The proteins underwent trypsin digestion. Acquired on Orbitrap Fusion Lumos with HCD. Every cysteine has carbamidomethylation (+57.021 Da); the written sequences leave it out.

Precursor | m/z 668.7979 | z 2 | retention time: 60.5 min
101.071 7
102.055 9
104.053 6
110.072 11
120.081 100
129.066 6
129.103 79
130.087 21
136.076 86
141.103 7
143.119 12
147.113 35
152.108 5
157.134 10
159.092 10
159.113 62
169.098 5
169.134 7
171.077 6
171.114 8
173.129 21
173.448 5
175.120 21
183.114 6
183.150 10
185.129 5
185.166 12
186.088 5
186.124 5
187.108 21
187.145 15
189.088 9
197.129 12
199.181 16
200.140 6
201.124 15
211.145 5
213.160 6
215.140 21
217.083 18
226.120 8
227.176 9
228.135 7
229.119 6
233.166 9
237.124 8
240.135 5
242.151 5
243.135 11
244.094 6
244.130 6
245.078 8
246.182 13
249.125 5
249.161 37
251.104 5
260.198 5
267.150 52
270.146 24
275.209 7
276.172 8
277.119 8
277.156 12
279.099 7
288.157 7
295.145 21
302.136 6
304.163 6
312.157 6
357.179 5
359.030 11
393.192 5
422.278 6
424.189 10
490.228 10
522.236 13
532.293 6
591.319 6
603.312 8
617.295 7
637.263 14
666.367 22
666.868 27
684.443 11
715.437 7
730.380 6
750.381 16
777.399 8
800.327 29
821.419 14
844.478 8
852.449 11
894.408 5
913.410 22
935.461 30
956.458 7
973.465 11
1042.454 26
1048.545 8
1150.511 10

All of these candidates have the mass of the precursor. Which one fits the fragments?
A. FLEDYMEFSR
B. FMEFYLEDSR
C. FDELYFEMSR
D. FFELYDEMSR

The peptide is FFELYDEMSR (D). Totals of matched b and y ions: 1 for A, 1 for B, 3 for C and 9 for D.

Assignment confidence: near certain
Peak labels: 120.08 -> immonium F, 136.08 -> immonium Y, 267.15 -> a(2), 800.33 -> y(6), 1042.45 -> y(8), 913.41 -> y(7), 295.15 -> b(2), 175.12 -> y(1), 637.26 -> y(5), 522.24 -> y(4), 424.19 -> b(3), 102.06 -> immonium E, 104.05 -> immonium M, 393.19 -> y(3)
Another precursor seems to contribute: SSLINAFIGEER (2+, m/z 668.35): 288.16 -> b(3), 304.16 -> y(2), 490.23 -> y(4), 603.31 -> y(5), 750.38 -> y(6), 821.42 -> y(7), 935.46 -> y(8), 1048.55 -> y(9)